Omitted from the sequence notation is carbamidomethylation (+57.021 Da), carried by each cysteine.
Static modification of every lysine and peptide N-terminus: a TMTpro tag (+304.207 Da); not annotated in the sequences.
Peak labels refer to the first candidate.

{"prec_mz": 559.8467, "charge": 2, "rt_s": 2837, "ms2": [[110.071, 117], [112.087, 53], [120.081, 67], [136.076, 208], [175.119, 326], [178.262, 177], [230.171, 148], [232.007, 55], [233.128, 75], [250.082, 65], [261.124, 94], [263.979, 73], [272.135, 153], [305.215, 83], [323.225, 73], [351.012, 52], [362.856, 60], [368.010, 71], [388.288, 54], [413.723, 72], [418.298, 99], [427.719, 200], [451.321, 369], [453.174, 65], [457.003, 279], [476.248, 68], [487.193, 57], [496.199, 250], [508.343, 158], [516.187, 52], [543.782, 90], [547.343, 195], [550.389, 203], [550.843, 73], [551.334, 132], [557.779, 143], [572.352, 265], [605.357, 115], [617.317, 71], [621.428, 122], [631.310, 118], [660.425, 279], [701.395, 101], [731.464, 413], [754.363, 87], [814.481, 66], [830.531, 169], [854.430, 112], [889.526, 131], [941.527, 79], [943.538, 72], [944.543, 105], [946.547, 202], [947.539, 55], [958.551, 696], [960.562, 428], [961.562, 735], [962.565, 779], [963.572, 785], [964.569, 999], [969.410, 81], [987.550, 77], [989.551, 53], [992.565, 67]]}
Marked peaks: 175.119 y1 +R, 572.352 y5, 701.395 y6 +E, 418.298 b1 +L, 547.343 b2 +E, 660.425 b3 +L, 731.464 b4 +A, 830.531 b5 +V, 272.135 y2-NH3, 550.843 precursor-H2O^2, 551.334 precursor-NH3^2, 112.087 immonium R-NH3, 305.215 intact tag
Plausible peptides: {"LELAVNR": 0.99}
Formula: C43[13C]7H88N12[15N]2O14
Error: +0.8 ppm
Intensity explained: 20%
Bond coverage: 6 of 6
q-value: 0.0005
From protein: Leucine-rich repeat-containing protein 39 (Lrrc39, Q8BGI7)
Protein positions: 157-163
Taxon: Mus musculus
Precursor neutral mass: 1117.679 Da
Stretches of unproven order: none

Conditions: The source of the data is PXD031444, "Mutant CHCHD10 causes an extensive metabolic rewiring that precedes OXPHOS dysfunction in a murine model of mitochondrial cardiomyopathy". The sample was prepared from Mus musculus. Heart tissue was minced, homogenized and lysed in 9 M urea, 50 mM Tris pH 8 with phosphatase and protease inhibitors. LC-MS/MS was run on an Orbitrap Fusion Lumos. Sample conditions: material: heart. Proteins were subjected to digestion with trypsin. MS2 spectra: HCD, acquired on Orbitrap Fusion Lumos.